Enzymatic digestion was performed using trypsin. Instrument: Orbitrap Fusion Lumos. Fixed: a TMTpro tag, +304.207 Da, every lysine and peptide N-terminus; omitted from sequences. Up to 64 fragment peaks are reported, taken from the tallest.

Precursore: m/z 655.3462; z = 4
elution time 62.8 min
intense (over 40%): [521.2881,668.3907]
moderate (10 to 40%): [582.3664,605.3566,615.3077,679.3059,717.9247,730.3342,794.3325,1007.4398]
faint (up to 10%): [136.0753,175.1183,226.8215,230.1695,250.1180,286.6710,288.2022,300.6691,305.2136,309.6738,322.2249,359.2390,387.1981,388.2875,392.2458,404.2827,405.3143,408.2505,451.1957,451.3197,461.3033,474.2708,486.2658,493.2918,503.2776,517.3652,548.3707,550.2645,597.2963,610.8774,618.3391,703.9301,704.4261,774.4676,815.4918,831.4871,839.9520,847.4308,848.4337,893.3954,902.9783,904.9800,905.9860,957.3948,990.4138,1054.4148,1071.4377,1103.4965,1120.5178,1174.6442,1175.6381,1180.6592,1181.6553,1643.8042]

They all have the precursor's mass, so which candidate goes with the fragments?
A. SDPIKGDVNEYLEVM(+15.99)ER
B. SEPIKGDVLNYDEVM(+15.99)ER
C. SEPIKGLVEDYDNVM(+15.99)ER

Select B (SEPIKGDVLNYDEVM(+15.99)ER). For the b and y ions, the match counts are 5 for A, 16 for B and 8 for C.

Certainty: firm
Labelled peaks:
136.08	imm Y
175.12	y1
305.21	intact tag
387.20	y3-CH4SO
392.25	b1
451.20	y3
486.27	y4-CH4SO
493.29	a2
503.28	b2-H2O
521.29	b2
550.26	y4
582.37	b5^2
605.36	int(KGD)
610.88	b6^2
615.31	y5-CH4SO
618.34	b3
668.39	b7^2
679.31	y5
704.43	int(KGDV)
717.92	b8^2
730.33	y6-CH4SO
774.47	b9^2
794.33	y6
815.49	int(PIKGD)
831.49	b10^2
893.40	y7-CH4SO
957.39	y7
1007.44	y8-CH4SO
1054.41	y8-NH3
1071.44	y8
1120.52	y9-CH4SO